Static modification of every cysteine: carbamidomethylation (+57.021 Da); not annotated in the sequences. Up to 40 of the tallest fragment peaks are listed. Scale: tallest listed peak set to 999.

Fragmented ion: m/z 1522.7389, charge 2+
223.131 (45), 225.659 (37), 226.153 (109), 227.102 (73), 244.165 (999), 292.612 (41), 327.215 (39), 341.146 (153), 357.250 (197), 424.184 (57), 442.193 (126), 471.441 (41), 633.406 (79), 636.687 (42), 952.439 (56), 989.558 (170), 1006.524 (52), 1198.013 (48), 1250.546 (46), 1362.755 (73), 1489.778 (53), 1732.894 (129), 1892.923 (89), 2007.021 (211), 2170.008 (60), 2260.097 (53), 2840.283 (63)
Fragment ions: [(244.17, "y_2"), (357.25, "y_3"), (633.41, "y_5"), (989.56, "y_9"), (1489.78, "y_14"), (1732.89, "y_16"), (1892.92, "y_17"), (226.15, "y_2-H2O"), (227.10, "int PE"), (341.15, "int PEN"), (442.19, "int TPEN")]
Rank 1: VTPENTSFYICGWQGTVDGALDYLIPK
Confidence: 0.90
PTMs: only the fixed ones | Molecular formula: C139H206N32O43S | Calculated mass: 3043.4637 Da | Precursor error: -0.2 ppm | Bonds covered: 7 of 26 | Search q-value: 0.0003 | Species: Nitrososphaera viennensis

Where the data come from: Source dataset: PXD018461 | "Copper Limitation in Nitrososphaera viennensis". Sample source (organism): Nitrososphaera viennensis EN76. Sample details: strain: EN76; material: cells; treatment: copper limitation (TETA chelator); time: 13 days; extract: TRIzol protein extract. The enzyme used for digestion was trypsin. MS instrument: Q Exactive Plus. The peak lists were processed by MaxQuant, which moves fragments of known charge to their 1+ m/z.